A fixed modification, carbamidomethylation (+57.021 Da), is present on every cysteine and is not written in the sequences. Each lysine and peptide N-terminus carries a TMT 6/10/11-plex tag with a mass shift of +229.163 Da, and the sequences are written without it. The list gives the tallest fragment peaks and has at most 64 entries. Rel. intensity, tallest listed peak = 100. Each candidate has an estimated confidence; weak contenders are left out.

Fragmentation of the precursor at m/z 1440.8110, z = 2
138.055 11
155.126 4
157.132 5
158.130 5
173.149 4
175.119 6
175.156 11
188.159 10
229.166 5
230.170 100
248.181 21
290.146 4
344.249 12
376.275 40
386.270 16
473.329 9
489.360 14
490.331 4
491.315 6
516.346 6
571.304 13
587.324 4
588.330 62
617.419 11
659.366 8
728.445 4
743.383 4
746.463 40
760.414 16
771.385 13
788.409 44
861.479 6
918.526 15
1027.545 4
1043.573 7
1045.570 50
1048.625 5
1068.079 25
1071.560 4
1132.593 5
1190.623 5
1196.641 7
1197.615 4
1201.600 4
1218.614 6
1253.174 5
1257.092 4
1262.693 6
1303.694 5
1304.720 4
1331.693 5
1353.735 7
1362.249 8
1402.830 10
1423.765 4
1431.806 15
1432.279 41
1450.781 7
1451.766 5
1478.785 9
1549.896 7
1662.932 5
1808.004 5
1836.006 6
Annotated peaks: {"230.17": "intact tag", "588.33": "b3", "1045.57": "y7", "788.41": "b5", "1432.28": "precursor-NH3++", "376.28": "y1", "746.46": "y4", "1068.08": "b15++", "760.41": "a5", "386.27": "b1", "1431.81": "precursor-H2O++", "918.53": "b12++", "489.36": "y2", "571.30": "b3-NH3", "771.39": "b5-NH3", "617.42": "y3", "1402.83": "y8", "1478.79": "b11", "659.37": "b4", "1450.78": "a11", "1043.57": "a8", "1549.90": "y9", "1196.64": "b17++", "1218.61": "b9", "861.48": "y5", "1132.59": "b16++", "1253.17": "b18++", "1331.69": "b10", "728.45": "y4-H2O", "1071.56": "b8", "1201.60": "b9-NH3", "1027.55": "y7-H2O"}
Hits:
  RSDAEPSVFLFKPSDEQLK [0.99]
Molecular formula: C122[13C]12H213N28[15N]3O38
Explained intensity: 75%
Precursor neutral mass: 2879.607 Da
Residues whose order the peaks leave open: S2-D3, P6-V8, P13-S14

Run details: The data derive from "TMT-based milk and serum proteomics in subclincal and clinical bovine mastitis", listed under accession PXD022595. The sample under study is from Bos taurus. Naturally occurring bovine mastitis was studied by quantifying milk and serum proteome changes in healthy cows, cows with subclinical mastitis and cows with clinical mastitis. Samples from individual cows were TMT sixplex labelled together with a pooled internal standard and analysed by shotgun LC-MS/MS; these runs are the serum sets. The sample: material: serum. The protein sample was treated with trypsin for digestion. The peptides were measured on Q Exactive.